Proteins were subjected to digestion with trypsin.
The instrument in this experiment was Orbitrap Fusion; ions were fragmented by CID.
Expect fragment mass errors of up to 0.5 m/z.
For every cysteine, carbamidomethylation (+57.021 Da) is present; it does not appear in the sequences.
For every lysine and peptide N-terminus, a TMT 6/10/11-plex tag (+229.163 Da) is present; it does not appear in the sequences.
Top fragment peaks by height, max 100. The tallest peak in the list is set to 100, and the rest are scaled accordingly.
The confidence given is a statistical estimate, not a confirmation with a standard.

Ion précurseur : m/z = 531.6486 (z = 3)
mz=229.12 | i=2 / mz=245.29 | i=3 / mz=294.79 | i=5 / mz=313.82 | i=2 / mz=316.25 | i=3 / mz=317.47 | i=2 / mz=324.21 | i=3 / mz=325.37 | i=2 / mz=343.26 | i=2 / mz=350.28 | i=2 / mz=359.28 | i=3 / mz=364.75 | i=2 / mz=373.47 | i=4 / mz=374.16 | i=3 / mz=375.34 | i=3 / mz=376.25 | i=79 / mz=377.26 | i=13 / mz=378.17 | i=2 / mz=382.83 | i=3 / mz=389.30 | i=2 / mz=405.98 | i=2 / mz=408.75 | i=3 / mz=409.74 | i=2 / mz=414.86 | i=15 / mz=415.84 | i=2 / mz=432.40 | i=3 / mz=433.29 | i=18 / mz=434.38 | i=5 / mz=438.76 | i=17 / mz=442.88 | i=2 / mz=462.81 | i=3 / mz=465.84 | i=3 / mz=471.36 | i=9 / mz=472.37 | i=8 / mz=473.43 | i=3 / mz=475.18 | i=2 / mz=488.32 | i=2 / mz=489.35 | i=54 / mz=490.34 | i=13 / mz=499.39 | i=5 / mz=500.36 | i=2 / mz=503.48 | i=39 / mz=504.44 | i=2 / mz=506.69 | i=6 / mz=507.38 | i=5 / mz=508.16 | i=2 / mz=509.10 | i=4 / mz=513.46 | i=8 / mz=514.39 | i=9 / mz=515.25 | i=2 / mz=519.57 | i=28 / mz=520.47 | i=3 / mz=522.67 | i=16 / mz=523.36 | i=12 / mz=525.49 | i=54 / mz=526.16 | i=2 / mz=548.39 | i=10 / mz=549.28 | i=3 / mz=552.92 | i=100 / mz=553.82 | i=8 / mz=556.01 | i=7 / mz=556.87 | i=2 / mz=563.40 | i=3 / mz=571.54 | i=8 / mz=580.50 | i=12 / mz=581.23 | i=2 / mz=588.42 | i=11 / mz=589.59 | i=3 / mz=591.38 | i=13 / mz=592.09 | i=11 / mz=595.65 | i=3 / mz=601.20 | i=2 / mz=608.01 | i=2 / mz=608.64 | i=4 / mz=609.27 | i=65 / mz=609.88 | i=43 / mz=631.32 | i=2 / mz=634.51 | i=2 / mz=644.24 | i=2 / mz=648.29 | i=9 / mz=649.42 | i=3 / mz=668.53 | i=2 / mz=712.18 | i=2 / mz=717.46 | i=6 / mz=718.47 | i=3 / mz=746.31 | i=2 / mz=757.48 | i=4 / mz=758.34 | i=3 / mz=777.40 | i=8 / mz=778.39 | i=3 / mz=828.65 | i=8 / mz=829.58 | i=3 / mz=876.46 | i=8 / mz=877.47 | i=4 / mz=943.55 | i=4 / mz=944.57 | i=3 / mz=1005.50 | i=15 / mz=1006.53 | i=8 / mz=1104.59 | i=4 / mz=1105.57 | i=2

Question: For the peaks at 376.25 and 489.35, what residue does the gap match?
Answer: The observed gap, 113.10, agrees with the residue mass of leucine or isoleucine (L/I), 113.08.

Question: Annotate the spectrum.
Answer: y1 at 376.25 | y2 at 489.35 | y3 at 588.42 | y4 at 717.46 | y5²⁺ at 408.75 | y8²⁺ at 580.50 | b3 at 563.40 | b5 at 777.40 | b6 at 876.46 | b6²⁺ at 438.76 | b7 at 1005.50 | b7²⁺ at 503.48 | b8 at 1104.59 | b8²⁺ at 552.92 | y2-H2O at 471.36 | y8-H2O²⁺ or y3-NH3 at 571.54 | b9²⁺ or y9²⁺ at 609.27 | p-H2O³⁺ at 525.49 | y2 M+1 at 490.34 | y3 M+1 at 589.59 | y4 M+1 at 718.47 | b5 M+1 at 778.39 | b6 M+1 at 877.47 | b7 M+1 at 1006.53 | b8 M+1 at 1105.57

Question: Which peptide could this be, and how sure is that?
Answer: FGEDVVEVIK
Certainty: 0.99

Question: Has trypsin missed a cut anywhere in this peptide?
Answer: Zero missed sites.

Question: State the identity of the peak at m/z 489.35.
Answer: At m/z 489.35: y2, corresponding to the last 2 residues (IK), charge 1+.

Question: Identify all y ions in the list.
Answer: y1, y2, y3, y4, y5 and y8.